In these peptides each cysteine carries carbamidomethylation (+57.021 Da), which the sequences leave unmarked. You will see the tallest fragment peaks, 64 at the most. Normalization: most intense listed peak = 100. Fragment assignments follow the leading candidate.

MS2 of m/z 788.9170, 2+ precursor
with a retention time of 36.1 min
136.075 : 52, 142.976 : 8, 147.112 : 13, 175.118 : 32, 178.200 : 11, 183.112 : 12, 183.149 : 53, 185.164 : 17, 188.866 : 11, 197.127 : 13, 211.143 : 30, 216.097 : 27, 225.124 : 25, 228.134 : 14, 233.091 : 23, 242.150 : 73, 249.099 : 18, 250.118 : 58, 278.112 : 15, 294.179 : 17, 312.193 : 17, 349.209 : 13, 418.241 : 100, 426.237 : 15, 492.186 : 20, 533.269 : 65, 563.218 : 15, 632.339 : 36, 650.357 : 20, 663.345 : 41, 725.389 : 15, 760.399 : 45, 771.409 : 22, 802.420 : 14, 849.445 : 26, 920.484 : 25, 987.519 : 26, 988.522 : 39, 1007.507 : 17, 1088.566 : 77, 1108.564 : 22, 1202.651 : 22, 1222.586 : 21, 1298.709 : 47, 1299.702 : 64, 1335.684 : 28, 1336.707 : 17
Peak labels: y(1) 147.112, b(2)-NH3 225.124, b(2) 242.150, y(3) 349.209, y(5) 663.345, y(7) 849.445, y(8) 920.484, y(9) 1007.507, y(10) 1108.564, y(11) 1222.586, y(12) 1335.684
Match: IQLNTSASVWQTTK
Estimated confidence: 99%
Formula: C69H113N19O23
Calculated mass: 1575.8257 Da
Explained intensity: 22%
Cleavages seen: 9 of 13
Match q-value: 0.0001
Protein match: Mitochondrial RNA-splicing protein MRS3 (MRS3, P10566)
Protein positions: 158-171
Species: Saccharomyces cerevisiae
Measured neutral mass: 1575.819 Da

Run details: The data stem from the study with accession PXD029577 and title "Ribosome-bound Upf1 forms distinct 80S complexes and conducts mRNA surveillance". This sample is of Saccharomyces cerevisiae origin. Recorded for this sample: method: Orbitrap Fusion Lumos, C-terminal FLAG tag dataset. Digestion protease: trypsin.